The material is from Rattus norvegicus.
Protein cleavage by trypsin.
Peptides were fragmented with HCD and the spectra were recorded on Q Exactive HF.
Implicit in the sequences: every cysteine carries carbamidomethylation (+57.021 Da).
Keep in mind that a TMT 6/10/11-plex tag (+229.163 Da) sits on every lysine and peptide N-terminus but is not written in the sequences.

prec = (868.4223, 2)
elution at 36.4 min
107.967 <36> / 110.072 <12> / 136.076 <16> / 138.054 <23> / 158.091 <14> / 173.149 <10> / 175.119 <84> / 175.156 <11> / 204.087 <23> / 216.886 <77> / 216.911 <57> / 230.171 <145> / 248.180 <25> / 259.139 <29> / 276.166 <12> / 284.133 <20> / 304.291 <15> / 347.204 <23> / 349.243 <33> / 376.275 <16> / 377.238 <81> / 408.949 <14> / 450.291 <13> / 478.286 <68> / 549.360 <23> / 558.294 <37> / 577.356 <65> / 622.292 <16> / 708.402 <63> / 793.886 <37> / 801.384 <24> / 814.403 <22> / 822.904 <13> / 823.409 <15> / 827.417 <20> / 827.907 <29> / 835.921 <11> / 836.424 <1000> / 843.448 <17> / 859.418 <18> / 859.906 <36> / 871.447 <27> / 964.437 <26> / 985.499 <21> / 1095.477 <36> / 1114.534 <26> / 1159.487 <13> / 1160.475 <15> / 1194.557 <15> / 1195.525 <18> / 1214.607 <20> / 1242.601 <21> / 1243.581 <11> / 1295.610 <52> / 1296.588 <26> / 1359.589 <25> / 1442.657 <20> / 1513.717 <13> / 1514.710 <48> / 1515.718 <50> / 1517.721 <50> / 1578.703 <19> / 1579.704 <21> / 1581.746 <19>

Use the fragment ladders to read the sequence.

The neutral mass of the precursor (m/z 868.4223, 2+) is 1734.830 Da.

y ladder from the C-terminus, baseline water + proton = 19.018:
y1 175.119: +156.101 = R
y2 276.166: +101.047 = T
y3 347.204: +71.038 = A
y5 622.292: +275.088 = possibly M(+15.99) + Q
y ion 1159.487: +537.195 = an unassigned stretch
y ion 1359.589: +200.102 = possibly L/I + S, or T + V
From the final y ion to the whole peptide (MH+): 376.25 = F with the terminal +229.16

b series (read from the N-terminus; start 1.007, a proton):
b1 377.238: +376.231 = F with the terminal +229.16
b2 478.286: +101.048 = T
b3 577.356: +99.070 = V
b4 708.402: +131.046 = M
b5 871.447: +163.045 = Y
b6 985.499: +114.052 = N
b7 1114.534: +129.035 = E
b8 1242.601: +128.067 = Q

b 1242.601 plus y 347.204 differs from the neutral mass plus two protons by 147.04 = M(+15.99)

The matched peptide is FTVMYNEQM(ox)ATR, calculated mass 1734.827 Da.

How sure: very strong, 99%
What each peak is: 175.119 is y1 | 276.166 is y2 | 347.204 is y3 | 622.292 is y5 | 1159.487 is y9 | 1359.589 is y11 | 377.238 is b1 | 478.286 is b2 | 577.356 is b3 | 708.402 is b4 | 871.447 is b5 | 985.499 is b6 | 1114.534 is b7 | 1242.601 is b8 | 158.091 is y1-NH3 | 259.139 is y2-NH3 | 558.294 is y5-CH4SO | 801.384 is y7-CH4SO | 1194.557 is y10-CH4SO | 1295.610 is y11-CH4SO | 1442.657 is b10-H2O | 349.243 is a1 | 450.291 is a2 | 549.360 is a3 | 1214.607 is a8 | 836.424 is precursor-CH4SO(2+) | 859.418 is precursor-H2O(2+) | 859.906 is precursor-NH3(2+) | 136.076 is imm(Y) | 230.171 is intact tag